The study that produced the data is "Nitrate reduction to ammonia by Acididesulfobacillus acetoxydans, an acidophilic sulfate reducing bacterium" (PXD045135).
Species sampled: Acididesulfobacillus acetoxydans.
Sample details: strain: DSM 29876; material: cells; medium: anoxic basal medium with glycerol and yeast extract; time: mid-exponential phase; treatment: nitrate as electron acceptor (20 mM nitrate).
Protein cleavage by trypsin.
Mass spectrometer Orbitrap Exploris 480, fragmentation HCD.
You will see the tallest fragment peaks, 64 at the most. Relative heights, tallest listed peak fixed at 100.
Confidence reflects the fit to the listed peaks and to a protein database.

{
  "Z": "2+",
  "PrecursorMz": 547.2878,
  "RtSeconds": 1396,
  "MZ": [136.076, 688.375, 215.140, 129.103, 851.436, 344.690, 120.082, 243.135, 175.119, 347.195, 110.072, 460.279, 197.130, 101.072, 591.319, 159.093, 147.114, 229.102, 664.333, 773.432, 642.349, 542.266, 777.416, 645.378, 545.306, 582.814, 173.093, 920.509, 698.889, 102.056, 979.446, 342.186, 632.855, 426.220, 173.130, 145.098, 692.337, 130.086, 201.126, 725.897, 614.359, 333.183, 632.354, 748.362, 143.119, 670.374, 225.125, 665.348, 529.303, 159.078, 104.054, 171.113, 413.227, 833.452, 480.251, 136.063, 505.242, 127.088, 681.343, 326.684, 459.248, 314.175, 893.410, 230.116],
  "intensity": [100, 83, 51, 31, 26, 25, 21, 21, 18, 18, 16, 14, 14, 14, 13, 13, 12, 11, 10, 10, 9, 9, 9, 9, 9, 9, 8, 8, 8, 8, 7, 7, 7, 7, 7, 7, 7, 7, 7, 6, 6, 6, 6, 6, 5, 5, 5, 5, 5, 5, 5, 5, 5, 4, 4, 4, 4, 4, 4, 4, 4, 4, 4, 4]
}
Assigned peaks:
* 102.056 = a1+
* 104.054 = immonium M
* 129.103 = y1-H2O+
* 130.086 = y1-NH3+
* 136.076 = immonium Y
* 147.114 = y1+
* 215.140 = a2+
* 225.125 = b2-H2O+
* 229.102 = int PM
* 243.135 = b2+
* 314.175 = int IAE
* 342.186 = int PMI
* 344.690 = y6++
* 347.195 = y3+
* 413.227 = int PMIA
* 426.220 = y7++
* 460.279 = y4+
* 542.266 = int PMIAE
* 591.319 = y5+
* 688.375 = y6+
* 851.436 = y7+
Candidate peptides: {"ELYPMIAEK": "99%"}
Modified residues: none | Elemental formula: C50H80N10O15S | Monoisotopic mass: 1092.5525 Da | Matched intensity: 59% | Bonds covered: 6 of 8 | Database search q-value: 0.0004 | Protein's organism: Acididesulfobacillus acetoxydans | Observed mass: 1092.561 Da